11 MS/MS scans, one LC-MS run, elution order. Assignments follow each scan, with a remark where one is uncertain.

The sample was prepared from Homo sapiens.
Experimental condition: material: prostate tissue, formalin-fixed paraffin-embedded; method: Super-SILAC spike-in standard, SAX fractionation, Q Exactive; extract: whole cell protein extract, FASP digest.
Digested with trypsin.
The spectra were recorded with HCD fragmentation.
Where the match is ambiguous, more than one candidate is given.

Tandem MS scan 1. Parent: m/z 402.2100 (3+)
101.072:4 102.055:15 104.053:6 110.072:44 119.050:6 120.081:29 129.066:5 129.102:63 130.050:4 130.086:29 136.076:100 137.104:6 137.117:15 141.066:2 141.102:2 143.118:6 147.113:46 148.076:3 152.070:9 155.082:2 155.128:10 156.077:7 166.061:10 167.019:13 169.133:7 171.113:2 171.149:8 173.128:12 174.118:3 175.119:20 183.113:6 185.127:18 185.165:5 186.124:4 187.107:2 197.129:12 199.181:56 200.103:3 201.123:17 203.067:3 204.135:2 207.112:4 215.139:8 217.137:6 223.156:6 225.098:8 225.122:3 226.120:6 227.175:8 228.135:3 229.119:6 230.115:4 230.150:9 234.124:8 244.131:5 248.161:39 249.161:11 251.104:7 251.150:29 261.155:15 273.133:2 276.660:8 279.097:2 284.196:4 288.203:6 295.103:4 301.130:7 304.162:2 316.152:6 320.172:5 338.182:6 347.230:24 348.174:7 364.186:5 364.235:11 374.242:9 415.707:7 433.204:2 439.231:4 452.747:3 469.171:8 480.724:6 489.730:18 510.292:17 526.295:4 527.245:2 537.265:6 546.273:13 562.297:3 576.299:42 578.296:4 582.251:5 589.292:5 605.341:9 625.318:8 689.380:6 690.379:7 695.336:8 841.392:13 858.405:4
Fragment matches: 147.113 -> y1; 248.161 -> y2; 347.230 -> y3; 174.118 -> y3^2+; 510.292 -> y4; 625.318 -> y5; 841.392 -> y7; 489.730 -> y8^2+; 546.273 -> y9^2+; 227.175 -> b2; 364.235 -> b3; 695.336 -> b6; 348.174 -> b6^2+; 858.405 -> b7; 129.102 -> y1-H2O; 130.086 -> y1-NH3; 230.150 -> y2-H2O; 304.162 -> y5-H2O^2+; 480.724 -> y8-H2O^2+; 537.265 -> y9-H2O^2+; 562.297 -> b5-H2O; 199.181 -> a2; 173.128 -> internal VT-CO; 183.113 -> internal VT-H2O; 201.123 -> internal VT; 223.156 -> internal LH-CO; 225.098 -> internal HS; 251.104 -> internal N[+0.9840]Y-CO; 251.150 -> internal LH; 279.097 -> internal N[+0.9840]Y; 320.172 -> internal LHS-H2O; 338.182 -> internal LHS; 364.186 -> internal YVT; 469.171 -> internal HSEN[+0.9840]; 102.055 -> E immonium; 110.072 -> H immonium; 136.076 -> Y immonium
Peptide call: LLHSEN[+0.9840]YVTK
P(correct): 99%
Calculated mass: 1203.6136 Da
Precursor mass error: -4.5 ppm
Intensity explained: 59%
Cleavages seen: 8 of 9
Measured neutral mass: 1203.608 Da

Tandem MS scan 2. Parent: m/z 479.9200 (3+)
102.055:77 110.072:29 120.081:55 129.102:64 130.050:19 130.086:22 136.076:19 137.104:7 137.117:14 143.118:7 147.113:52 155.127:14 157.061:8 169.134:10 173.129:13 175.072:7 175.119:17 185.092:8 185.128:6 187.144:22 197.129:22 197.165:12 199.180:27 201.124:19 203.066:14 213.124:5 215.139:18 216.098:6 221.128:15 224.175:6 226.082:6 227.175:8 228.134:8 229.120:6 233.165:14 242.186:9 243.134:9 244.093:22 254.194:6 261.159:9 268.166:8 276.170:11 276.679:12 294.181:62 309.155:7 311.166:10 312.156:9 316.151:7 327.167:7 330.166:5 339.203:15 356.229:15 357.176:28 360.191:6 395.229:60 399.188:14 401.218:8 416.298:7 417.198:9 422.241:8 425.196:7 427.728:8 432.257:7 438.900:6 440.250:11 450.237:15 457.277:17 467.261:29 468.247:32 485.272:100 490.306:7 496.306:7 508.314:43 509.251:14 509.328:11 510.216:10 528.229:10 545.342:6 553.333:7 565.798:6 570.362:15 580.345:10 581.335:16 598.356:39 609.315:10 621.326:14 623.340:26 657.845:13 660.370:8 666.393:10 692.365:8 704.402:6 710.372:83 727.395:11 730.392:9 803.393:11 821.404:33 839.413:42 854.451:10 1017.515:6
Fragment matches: 147.113 -> y1; 294.181 -> y2; 395.229 -> y3; 508.314 -> y4; 623.340 -> y5; 710.372 -> y6; 839.413 -> y7; 242.186 -> b2; 356.229 -> b3; 485.272 -> b4; 598.356 -> b5; 727.395 -> b6; 129.102 -> y1-H2O; 130.086 -> y1-NH3; 276.170 -> y2-H2O; 490.306 -> y4-H2O; 692.365 -> y6-H2O; 821.404 -> y7-H2O; 224.175 -> b2-H2O; 339.203 -> b3-NH3; 467.261 -> b4-H2O; 468.247 -> b4-NH3; 580.345 -> b5-H2O; 581.335 -> b5-NH3; 457.277 -> a4; 570.362 -> a5; 175.072 -> internal SD-CO; 187.144 -> internal LT-CO; 197.129 -> internal LT-H2O; 201.124 -> internal DL-CO; 203.066 -> internal SD; 215.139 -> internal LT; 216.098 -> internal NE-CO; 226.082 -> internal NE-H2O; 228.134 -> internal LN; 229.120 -> internal DL; 243.134 -> internal EL; 244.093 -> internal NE; 312.156 -> internal LES-H2O; 316.151 -> internal SDL; 330.166 -> internal LES; 357.176 -> internal LNE; 417.198 -> internal SDLT; 102.055 -> E immonium; 120.081 -> F immonium
Peptide call: KLNELESDLTFK isolated at M+1
P(correct): 90%
Calculated mass: 1435.7559 Da
Intensity explained: 67%
Cleavages seen: 10 of 11
Measured neutral mass: 1436.738 Da (M+1 peak)

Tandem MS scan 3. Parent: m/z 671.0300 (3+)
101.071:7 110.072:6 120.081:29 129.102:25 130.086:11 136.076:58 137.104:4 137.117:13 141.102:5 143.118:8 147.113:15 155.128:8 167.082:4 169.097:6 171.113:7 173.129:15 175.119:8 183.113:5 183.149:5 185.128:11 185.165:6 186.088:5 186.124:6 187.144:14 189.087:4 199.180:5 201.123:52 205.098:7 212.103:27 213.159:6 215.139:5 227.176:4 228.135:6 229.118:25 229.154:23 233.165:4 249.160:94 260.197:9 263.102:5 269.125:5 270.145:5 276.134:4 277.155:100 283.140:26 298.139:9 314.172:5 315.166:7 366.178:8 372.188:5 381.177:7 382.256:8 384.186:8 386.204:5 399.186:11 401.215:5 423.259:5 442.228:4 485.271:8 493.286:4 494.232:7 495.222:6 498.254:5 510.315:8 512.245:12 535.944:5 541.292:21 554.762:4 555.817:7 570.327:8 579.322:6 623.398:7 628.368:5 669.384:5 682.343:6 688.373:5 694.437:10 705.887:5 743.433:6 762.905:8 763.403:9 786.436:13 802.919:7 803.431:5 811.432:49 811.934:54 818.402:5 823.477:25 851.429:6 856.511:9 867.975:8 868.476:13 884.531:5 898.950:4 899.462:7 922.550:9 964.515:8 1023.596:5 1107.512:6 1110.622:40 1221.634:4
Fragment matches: 147.113 -> y1; 260.197 -> y2; 423.259 -> y3; 570.327 -> y4; 884.531 -> y7; 1110.622 -> y9; 555.817 -> y9^2+; 705.887 -> y12^2+; 762.905 -> y13^2+; 811.432 -> y14^2+; 541.292 -> y14^3+; 867.975 -> y15^2+; 277.155 -> b2; 129.102 -> y1-H2O; 130.086 -> y1-NH3; 1221.634 -> y10-NH3; 802.919 -> y14-NH3^2+; 249.160 -> a2; 283.140 -> internal PNA; 384.186 -> internal PNAT; 442.228 -> internal PESK; 512.245 -> internal PNATQ; 101.071 -> Q immonium; 120.081 -> F immonium; 136.076 -> Y immonium; 763.403 -> y13^2+ 13C; 811.934 -> y14^2+ 13C; 868.476 -> y15^2+ 13C
Peptide call: YLIPNATQPESKVFYLK
P(correct): 90%
Calculated mass: 2010.0826 Da
Precursor mass error: -7.2 ppm
Intensity explained: 52%
Cleavages seen: 10 of 16
Measured neutral mass: 2010.068 Da

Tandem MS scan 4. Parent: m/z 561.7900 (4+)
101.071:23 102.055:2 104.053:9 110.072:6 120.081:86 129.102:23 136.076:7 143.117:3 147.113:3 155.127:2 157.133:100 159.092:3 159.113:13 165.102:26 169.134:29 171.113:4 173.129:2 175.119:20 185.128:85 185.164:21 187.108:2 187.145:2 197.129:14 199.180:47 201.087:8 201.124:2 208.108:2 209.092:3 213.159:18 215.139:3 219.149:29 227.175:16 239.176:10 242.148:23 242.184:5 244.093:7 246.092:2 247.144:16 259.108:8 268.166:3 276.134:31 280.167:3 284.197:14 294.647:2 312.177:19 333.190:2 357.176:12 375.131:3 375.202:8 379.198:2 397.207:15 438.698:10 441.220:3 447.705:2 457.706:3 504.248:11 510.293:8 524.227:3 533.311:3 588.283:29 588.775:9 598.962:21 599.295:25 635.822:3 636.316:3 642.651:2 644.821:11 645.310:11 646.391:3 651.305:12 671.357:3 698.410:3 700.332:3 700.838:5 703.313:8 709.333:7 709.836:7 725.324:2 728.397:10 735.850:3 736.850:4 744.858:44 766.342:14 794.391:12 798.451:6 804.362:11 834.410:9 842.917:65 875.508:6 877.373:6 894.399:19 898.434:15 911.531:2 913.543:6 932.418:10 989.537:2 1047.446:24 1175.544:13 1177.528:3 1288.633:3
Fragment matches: 175.119 -> y1; 312.177 -> y2; 441.220 -> y3; 588.283 -> y4; 294.647 -> y4^2+; 703.313 -> y5; 804.362 -> y6; 932.418 -> y7; 1047.446 -> y8; 524.227 -> y8^2+; 1175.544 -> y9; 1288.633 -> y10; 644.821 -> y10^2+; 709.333 -> y11^2+; 744.858 -> y12^2+; 794.391 -> y13^2+; 842.917 -> y14^2+; 185.128 -> b2; 284.197 -> b3; 457.706 -> y7-H2O^2+; 700.332 -> y11-H2O^2+; 735.850 -> y12-H2O^2+; 834.410 -> y14-NH3^2+; 898.434 -> y15-NH3^2+; 157.133 -> a2; 143.117 -> internal VA-CO; 169.134 -> internal PV-CO; 171.113 -> internal VA; 185.164 -> internal LV-CO; 197.129 -> internal PV; 201.087 -> internal AE; 213.159 -> internal LV; 219.149 -> internal VF-CO; 242.184 -> internal LK; 244.093 -> internal DQ; 247.144 -> internal VF; 268.166 -> internal PVA; 276.134 -> internal FQ; 375.202 -> internal VFQ; 397.207 -> internal PVAE; 510.293 -> internal PVAEL; 101.071 -> Q immonium; 102.055 -> E immonium; 110.072 -> H immonium; 120.081 -> F immonium; 700.838 -> y11-H2O^2+ 13C; 709.836 -> y11^2+ 13C
Peptide call: ALVFQPVAELKDQTDFEHR isolated at M+1
P(correct): 85%
Also possible: ALVFQ[+0.9840]PVAELKDQTDFEHR - 5%
Calculated mass: 2242.1382 Da
Intensity explained: 67%
Cleavages seen: 16 of 18
Measured neutral mass: 2243.131 Da (M+1 peak)

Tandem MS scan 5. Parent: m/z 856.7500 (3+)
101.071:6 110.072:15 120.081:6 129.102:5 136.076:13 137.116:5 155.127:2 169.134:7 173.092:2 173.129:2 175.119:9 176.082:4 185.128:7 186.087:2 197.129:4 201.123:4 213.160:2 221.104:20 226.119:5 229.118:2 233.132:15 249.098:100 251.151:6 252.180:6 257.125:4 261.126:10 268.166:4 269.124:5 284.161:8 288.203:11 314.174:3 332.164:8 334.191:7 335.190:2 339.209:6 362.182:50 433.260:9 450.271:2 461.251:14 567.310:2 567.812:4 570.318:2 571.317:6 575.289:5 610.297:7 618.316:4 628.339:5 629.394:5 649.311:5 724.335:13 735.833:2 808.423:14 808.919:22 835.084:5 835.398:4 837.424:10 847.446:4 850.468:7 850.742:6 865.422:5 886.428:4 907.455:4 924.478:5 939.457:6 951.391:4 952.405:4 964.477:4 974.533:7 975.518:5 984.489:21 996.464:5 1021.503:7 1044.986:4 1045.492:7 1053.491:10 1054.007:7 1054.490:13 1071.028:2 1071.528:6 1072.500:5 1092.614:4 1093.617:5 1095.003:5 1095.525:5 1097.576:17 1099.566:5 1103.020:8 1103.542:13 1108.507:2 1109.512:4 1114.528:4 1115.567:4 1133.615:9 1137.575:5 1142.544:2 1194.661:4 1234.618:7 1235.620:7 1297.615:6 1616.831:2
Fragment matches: 175.119 -> y1; 610.297 -> y5; 724.335 -> y6; 837.424 -> y7; 984.489 -> y8; 1097.576 -> y9; 1234.618 -> y10; 808.423 -> y14^2+; 1045.492 -> y18^2+; 261.126 -> y4-H2O^2+; 249.098 -> b2-H2O; 362.182 -> b3-H2O; 461.251 -> b4-H2O; 575.289 -> b5-H2O; 850.742 -> precursor-H2O^3+; 186.087 -> internal NA; 213.160 -> internal IV; 251.151 -> internal HI; 269.124 -> internal NPG; 110.072 -> H immonium; 120.081 -> F immonium; 136.076 -> Y immonium; 808.919 -> y14^2+ 13C; 1235.620 -> y10 13C
Peptide call: Q[+0.9840]HIVNDMNPGNLHLFINAYNSR
P(correct): 70%
Also possible: QHIVNDMNPGN[+0.9840]LHLFINAYNSR - 10%; QHIVNDMN[+0.9840]PGNLHLFINAYNSR - 5%; another sequence or form - 15%
Measured neutral mass: 2567.228 Da

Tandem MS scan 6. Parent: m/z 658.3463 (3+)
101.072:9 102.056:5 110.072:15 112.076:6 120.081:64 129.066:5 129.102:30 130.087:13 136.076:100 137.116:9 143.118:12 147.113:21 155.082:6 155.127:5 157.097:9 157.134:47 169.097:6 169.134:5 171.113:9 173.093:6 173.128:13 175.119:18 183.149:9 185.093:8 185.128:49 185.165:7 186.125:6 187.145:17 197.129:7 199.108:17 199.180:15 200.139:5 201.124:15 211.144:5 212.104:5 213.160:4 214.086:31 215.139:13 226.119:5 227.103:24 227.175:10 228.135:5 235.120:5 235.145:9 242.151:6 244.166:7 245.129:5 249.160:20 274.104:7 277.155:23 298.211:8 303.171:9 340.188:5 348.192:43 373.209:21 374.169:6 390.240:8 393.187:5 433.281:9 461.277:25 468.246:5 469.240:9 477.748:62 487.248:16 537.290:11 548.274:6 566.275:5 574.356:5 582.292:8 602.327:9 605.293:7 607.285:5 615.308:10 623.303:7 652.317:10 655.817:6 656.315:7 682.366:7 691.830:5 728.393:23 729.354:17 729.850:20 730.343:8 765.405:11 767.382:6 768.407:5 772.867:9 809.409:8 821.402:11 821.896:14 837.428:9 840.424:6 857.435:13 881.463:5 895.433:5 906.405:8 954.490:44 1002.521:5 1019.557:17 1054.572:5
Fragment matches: 147.113 -> y1; 373.209 -> y3; 487.248 -> y4; 615.308 -> y5; 728.393 -> y6; 857.435 -> y7; 954.490 -> y8; 477.748 -> y8^2+; 185.128 -> b2; 348.192 -> b3; 461.277 -> b4; 574.356 -> b5; 129.102 -> y1-H2O; 130.087 -> y1-NH3; 469.240 -> y4-H2O; 235.120 -> y4-H2O^2+; 548.274 -> y10-NH3^2+; 605.293 -> y11-H2O^2+; 655.817 -> y12-H2O^2+; 691.830 -> y13-NH3^2+; 1002.521 -> b10-NH3; 157.134 -> a2; 433.281 -> a4; 155.082 -> internal AT-H2O; 171.113 -> internal TP-CO; 173.093 -> internal AT; 199.108 -> internal TP; 199.180 -> internal LI-CO; 212.104 -> internal NP; 227.103 -> internal PE; 227.175 -> internal LI; 242.151 -> internal LQ; 249.160 -> internal LY-CO; 274.104 -> internal TN[+0.9840]G; 277.155 -> internal LY; 298.211 -> internal LIA; 340.188 -> internal PEL; 390.240 -> internal LYL; 468.246 -> internal PELQ; 582.292 -> internal PELQN; 101.072 -> Q immonium; 102.056 -> E immonium; 136.076 -> Y immonium; 656.315 -> y12-H2O^2+ 13C
Peptide call: ALYLIATN[+0.9840]GTPELQNPEK
P(correct): 99%
Calculated mass: 1972.0153 Da
Precursor mass error: +0.9 ppm
Intensity explained: 58%
Cleavages seen: 11 of 17
Measured neutral mass: 1972.017 Da

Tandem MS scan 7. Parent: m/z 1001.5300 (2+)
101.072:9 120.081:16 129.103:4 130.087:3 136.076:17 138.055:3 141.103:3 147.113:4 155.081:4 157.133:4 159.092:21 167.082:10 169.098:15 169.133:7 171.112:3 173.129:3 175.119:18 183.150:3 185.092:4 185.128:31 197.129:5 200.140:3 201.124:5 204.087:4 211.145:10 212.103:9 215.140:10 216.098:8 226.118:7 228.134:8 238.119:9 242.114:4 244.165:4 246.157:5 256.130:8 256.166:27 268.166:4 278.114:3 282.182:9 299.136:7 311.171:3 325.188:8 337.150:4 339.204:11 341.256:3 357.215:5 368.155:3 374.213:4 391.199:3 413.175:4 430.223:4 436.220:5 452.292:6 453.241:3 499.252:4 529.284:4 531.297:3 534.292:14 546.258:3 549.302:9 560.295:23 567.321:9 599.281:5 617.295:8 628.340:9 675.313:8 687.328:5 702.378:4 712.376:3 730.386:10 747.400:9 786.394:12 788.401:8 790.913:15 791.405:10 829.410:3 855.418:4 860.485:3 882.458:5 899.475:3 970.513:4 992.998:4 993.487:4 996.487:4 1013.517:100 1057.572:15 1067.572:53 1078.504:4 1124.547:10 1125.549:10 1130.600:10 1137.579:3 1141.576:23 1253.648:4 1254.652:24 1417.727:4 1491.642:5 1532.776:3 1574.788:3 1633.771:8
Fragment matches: 175.119 -> y1; 246.157 -> y2; 374.213 -> y3; 560.295 -> y4; 675.313 -> y5; 788.401 -> y6; 1013.517 -> y8; 1141.576 -> y9; 1254.652 -> y10; 1417.727 -> y11; 185.128 -> b2; 256.166 -> b3; 747.400 -> b7; 860.485 -> b8; 996.487 -> y8-NH3; 1124.547 -> y9-NH3; 452.292 -> b5-H2O; 567.321 -> b6-NH3; 730.386 -> b7-NH3; 1067.572 -> b10-H2O; 157.133 -> a2; 197.129 -> internal LT-H2O; 215.140 -> internal LT; 216.098 -> internal TN; 226.118 -> internal QP; 278.114 -> internal NY; 339.204 -> internal LQP; 357.215 -> internal AALT; 391.199 -> internal NYL; 101.072 -> Q immonium; 136.076 -> Y immonium; 159.092 -> W immonium; 1125.549 -> y9-NH3 13C
Peptide call: LAALTNYLQPQLDWQAR isolated at M+1
P(correct): 90%
Calculated mass: 2000.0480 Da
Intensity explained: 56%
Cleavages seen: 12 of 16
Measured neutral mass: 2001.045 Da (M+1 peak)

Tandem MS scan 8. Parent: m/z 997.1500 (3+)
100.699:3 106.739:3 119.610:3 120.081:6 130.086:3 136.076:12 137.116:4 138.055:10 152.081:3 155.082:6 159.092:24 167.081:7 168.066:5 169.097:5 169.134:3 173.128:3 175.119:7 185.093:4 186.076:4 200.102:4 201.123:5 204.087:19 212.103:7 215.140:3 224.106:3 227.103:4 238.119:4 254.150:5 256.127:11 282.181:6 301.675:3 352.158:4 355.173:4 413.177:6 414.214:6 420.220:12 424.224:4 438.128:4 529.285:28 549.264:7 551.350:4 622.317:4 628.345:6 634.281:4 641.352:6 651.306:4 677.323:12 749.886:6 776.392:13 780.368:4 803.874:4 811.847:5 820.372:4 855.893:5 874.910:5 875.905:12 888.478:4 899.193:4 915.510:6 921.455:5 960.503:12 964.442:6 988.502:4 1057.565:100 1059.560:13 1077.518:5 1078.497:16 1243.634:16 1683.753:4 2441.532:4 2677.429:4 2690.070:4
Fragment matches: 175.119 -> y1; 420.220 -> y4; 549.264 -> y5; 677.323 -> y6; 776.392 -> y7; 960.503 -> y9; 1057.565 -> y10; 529.285 -> y10^2+; 1243.634 -> y11; 622.317 -> y11^2+; 749.886 -> y14^2+; 964.442 -> b10; 1078.497 -> b11; 1077.518 -> y20-H2O^2+; 155.082 -> internal GP; 167.081 -> internal PS-H2O; 169.097 -> internal PA; 185.093 -> internal PS; 212.103 -> internal NP; 238.119 -> internal PSA-H2O; 256.127 -> internal PSA; 282.181 -> internal PAL; 413.177 -> internal NPNS; 120.081 -> F immonium; 159.092 -> W immonium
Peptide call: IGPGSGFSNFNPNSNPSAWPALVQEGTSR isolated at M+1
P(correct): 85%
Also possible: another sequence or form - 15%
Calculated mass: 2987.4162 Da
Intensity explained: 58%
Cleavages seen: 11 of 28
Measured neutral mass: 2988.428 Da (M+1 peak)

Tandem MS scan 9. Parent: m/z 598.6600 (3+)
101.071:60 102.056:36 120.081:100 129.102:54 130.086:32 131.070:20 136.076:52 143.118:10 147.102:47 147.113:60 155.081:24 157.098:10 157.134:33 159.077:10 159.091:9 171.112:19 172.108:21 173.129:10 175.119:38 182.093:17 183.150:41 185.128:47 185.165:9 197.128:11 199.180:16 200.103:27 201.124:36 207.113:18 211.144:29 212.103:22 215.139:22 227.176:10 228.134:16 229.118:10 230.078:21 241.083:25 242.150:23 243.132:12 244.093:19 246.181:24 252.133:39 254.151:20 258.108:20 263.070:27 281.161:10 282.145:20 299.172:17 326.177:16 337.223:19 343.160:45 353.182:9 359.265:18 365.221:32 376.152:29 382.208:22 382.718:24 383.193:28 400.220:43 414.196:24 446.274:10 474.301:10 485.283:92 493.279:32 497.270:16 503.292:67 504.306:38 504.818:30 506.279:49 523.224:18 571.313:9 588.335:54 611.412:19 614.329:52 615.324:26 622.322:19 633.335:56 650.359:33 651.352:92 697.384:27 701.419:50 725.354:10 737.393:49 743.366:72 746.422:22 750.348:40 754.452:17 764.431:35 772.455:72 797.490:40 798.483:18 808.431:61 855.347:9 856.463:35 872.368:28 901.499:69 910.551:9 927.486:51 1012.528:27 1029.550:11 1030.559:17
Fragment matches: 147.113 -> y1; 246.181 -> y2; 359.265 -> y3; 588.335 -> y5; 701.419 -> y6; 772.455 -> y7; 901.499 -> y8; 1029.550 -> y9; 697.384 -> y13^2+; 200.103 -> b2; 299.172 -> b3; 400.220 -> b4; 497.270 -> b5; 651.352 -> b7; 764.431 -> b8; 129.102 -> y1-H2O; 130.086 -> y1-NH3; 571.313 -> y5-NH3; 754.452 -> y7-H2O; 1012.528 -> y9-NH3; 506.279 -> y9-H2O^2+; 182.093 -> b2-H2O; 281.161 -> b3-H2O; 282.145 -> b3-NH3; 382.208 -> b4-H2O; 383.193 -> b4-NH3; 633.335 -> b7-H2O; 746.422 -> b8-H2O; 101.071 -> a1; 172.108 -> a2; 252.133 -> internal PPG; 343.160 -> internal IND; 353.182 -> internal TPPG; 365.221 -> internal PPGL; 414.196 -> internal AIND; 493.279 -> internal PPGLQ; 622.322 -> internal PPGLQE; 102.056 -> E immonium; 1030.559 -> y9 13C
Peptide call: QAVTPPGLQEAINDLVK isolated at M+1
P(correct): 60%
Also possible: QAVTPPGLQ[+0.9840]EAINDLVK - 30%
Measured neutral mass: 1792.958 Da (M+1 peak)

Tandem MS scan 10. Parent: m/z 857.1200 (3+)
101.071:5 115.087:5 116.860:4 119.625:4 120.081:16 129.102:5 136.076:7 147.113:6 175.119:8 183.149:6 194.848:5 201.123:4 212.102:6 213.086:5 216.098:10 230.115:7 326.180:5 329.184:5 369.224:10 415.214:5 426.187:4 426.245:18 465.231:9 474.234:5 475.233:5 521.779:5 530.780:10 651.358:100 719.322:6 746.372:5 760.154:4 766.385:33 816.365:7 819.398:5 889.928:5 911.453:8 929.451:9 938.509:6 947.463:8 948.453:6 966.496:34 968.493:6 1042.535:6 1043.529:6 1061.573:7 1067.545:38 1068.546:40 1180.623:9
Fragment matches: 175.119 -> y1; 369.224 -> y3; 426.245 -> y4; 651.358 -> y6; 326.180 -> y6^2+; 766.385 -> y7; 966.496 -> y9; 1067.545 -> y10; 1180.623 -> y11; 230.115 -> b2; 947.463 -> b9; 475.233 -> y9-NH3^2+; 212.102 -> b2-H2O; 213.086 -> b2-NH3; 816.365 -> b8-H2O; 929.451 -> b9-H2O; 1042.535 -> b10-H2O; 1043.529 -> b10-NH3; 101.071 -> a1; 201.123 -> internal SL; 216.098 -> internal SQ; 329.184 -> internal LSQ; 1068.546 -> y10 13C
Peptide call: QTITESSSLLLSQLTSLDPQGPPR isolated at M+1
P(correct): 85%
Also possible: another sequence or form - 15%
Calculated mass: 2567.3443 Da
Intensity explained: 71%
Cleavages seen: 10 of 23
Measured neutral mass: 2568.338 Da (M+1 peak)

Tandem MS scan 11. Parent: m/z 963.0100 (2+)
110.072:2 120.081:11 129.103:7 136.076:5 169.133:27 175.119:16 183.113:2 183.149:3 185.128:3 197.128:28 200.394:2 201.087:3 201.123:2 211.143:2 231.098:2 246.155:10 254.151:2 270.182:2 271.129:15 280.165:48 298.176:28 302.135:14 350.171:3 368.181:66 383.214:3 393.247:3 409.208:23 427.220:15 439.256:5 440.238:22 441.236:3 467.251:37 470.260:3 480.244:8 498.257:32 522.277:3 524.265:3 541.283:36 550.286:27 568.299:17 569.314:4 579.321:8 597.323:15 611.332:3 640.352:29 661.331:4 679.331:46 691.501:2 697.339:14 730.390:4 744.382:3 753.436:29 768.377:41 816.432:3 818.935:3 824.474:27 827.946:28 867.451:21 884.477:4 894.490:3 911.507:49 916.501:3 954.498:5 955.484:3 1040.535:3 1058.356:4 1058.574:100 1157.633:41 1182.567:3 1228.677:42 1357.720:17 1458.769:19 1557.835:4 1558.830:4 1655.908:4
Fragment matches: 175.119 -> y1; 246.155 -> y2; 383.214 -> y3; 440.238 -> y4; 541.283 -> y5; 640.352 -> y6; 753.436 -> y7; 824.474 -> y8; 911.507 -> y9; 1058.574 -> y10; 1157.633 -> y11; 579.321 -> y11^2+; 1228.677 -> y12; 1357.720 -> y13; 1458.769 -> y14; 1557.835 -> y15; 827.946 -> y16^2+; 271.129 -> b2; 368.181 -> b3; 467.251 -> b4; 568.299 -> b5; 697.339 -> b6; 768.377 -> b7; 867.451 -> b8; 350.171 -> b3-H2O; 550.286 -> b5-H2O; 679.331 -> b6-H2O; 439.256 -> a4; 954.498 -> precursor-NH3^2+; 169.133 -> internal PV-CO; 183.113 -> internal VT-H2O; 183.149 -> internal LP-CO; 185.128 -> internal AL; 197.128 -> internal PV; 201.087 -> internal EA; 201.123 -> internal VT; 211.143 -> internal LP; 231.098 -> internal TE; 280.165 -> internal PVT-H2O; 298.176 -> internal PVT; 302.135 -> internal TEA; 427.220 -> internal PVTE; 498.257 -> internal PVTEA; 597.323 -> internal PVTEAV; 110.072 -> H immonium; 120.081 -> F immonium; 1558.830 -> y15 13C
Peptide call: [+42.0106]-DLPVTEAVFSALVTGHAR
P(correct): 99%
Calculated mass: 1924.0054 Da
Precursor mass error: +0.0 ppm
Intensity explained: 90%
Cleavages seen: 16 of 17
Measured neutral mass: 1924.005 Da